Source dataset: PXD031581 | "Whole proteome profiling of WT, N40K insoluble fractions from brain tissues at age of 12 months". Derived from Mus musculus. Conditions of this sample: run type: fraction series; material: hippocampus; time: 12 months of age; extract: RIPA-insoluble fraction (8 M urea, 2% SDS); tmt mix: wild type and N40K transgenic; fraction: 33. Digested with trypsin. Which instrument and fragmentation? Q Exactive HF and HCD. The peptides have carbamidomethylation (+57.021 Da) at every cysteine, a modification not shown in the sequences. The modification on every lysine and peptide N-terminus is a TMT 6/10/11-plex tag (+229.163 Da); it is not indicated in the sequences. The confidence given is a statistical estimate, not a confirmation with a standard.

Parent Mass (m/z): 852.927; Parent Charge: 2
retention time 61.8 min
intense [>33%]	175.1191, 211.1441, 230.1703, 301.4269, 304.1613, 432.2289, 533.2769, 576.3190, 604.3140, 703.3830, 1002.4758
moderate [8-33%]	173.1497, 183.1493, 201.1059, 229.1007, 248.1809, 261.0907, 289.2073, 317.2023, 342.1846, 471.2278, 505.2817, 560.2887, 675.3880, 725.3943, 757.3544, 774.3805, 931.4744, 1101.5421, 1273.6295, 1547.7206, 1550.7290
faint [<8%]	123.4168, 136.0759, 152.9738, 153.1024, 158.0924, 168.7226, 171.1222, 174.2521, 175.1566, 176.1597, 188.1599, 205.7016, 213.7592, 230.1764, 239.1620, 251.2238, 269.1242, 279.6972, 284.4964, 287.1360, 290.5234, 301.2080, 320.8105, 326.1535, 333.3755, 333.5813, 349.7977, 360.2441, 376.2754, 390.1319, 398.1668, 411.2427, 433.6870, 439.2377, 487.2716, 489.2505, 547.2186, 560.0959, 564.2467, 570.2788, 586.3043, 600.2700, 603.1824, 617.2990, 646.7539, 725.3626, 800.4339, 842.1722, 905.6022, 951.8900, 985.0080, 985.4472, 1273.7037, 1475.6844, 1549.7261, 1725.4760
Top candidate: SDTAVPMPLMEER, 0.99
PTMs: only the fixed ones
Chemical formula: C69[13C]4H122N17[15N]O24S2
Share of listed intensity explained: 75%
Protein match: Queuosine 5'-phosphate N-glycosylase/hydrolase (QNG1, G3X8U3)
Neutral mass: 1703.839 Da
Stretches of unproven order: P8-L9, M10-E11
Annotation: 175.1191 is y1 | 304.1613 is y2 | 564.2467 is y4 | 774.3805 is y6 | 1002.4758 is y8 | 1101.5421 is y9 | 1273.6295 is y11 | 317.2023 is b1 | 432.2289 is b2 | 533.2769 is b3 | 604.3140 is b4 | 703.3830 is b5 | 800.4339 is b6 | 931.4744 is b7 | 158.0924 is y1-NH3 | 287.1360 is y2-NH3 | 547.2186 is y4-NH3 | 757.3544 is y6-NH3 | 985.4472 is y8-NH3 | 586.3043 is b4-H2O | 289.2073 is a1 | 505.2817 is a3 | 576.3190 is a4 | 675.3880 is a5 | 183.1493 is int. PL-CO | 201.1059 is int. PM-CO | 211.1441 is int. PL | 229.1007 is int. PM | 261.0907 is int. ME | 326.1535 is int. PMP | 342.1846 is int. MPL | 390.1319 is int. MEE | 439.2377 is int. PMPL | 471.2278 is int. PLME | 570.2788 is int. PMPLM | 600.2700 is int. PLMEE | 230.1703 is whole tag